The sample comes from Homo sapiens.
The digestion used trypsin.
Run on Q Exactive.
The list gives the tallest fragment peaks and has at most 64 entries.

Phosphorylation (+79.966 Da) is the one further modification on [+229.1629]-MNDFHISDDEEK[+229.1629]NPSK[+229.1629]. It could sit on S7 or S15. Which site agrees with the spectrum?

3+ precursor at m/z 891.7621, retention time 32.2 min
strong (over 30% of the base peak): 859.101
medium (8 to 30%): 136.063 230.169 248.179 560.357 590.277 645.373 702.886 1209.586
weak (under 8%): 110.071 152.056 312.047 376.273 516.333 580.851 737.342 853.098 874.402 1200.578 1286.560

The site is S7, that is, [+229.1629]-MNDFHIS[+79.9663]DDEEK[+229.1629]NPSK[+229.1629]. Supporting ion data: y3 at 560.357, y7++ at 645.373 and y8++ at 702.886. Fit: S7, not S15.

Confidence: 99%
Assignments: 376.273 is y1; 560.357 is y3; 516.333 is y5++; 580.851 is y6++; 645.373 is y7++; 702.886 is y8++; 590.277 is b3; 737.342 is b4; 874.402 is b5; 1286.560 is b9-H3PO4; 859.101 is precursor-H3PO4+++; 110.071 is imm(H); 230.169 is cleaved tag